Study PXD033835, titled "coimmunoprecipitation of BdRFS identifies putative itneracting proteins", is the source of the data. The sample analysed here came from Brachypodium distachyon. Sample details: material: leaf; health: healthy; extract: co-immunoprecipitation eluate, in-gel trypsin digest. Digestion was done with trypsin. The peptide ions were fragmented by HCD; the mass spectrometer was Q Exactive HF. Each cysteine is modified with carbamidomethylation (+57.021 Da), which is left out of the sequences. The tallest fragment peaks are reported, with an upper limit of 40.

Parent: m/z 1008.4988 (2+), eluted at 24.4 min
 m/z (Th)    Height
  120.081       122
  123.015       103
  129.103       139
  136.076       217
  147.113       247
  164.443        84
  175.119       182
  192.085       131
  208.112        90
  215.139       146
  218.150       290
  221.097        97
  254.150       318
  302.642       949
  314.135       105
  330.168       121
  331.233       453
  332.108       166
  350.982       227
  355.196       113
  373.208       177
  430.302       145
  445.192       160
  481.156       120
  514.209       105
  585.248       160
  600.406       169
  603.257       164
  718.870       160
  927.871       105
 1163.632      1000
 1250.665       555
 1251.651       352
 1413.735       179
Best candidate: ASLTDDYSPESSYGLVLAK
Match confidence: confident
Mods: none; Share of listed intensity explained: 66%; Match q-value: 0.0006; Protein: NAD(P)-binding domain-containing protein (LOC100821004, I1HKH5); Protein positions: 258-276; Stretches of unproven order: A1-T4, P9-Y13, G14-L15
Fragment assignments: 1163.632 = y11 | 1250.665 = y12 | 331.233 = y3 | 254.150 = b3-H2O | 218.150 = y2 | 147.113 = y1 | 136.076 = imm Y | 1413.735 = y13 | 373.208 = b4 | 600.406 = y6 | 332.108 = int TDD | 603.257 = b6 | 585.248 = b6-H2O | 445.192 = int LTDD | 215.139 = int LT | 430.302 = y4 | 129.103 = y1-H2O | 330.168 = int LTD | 481.156 = int DDYS | 355.196 = b4-H2O | 314.135 = int SPE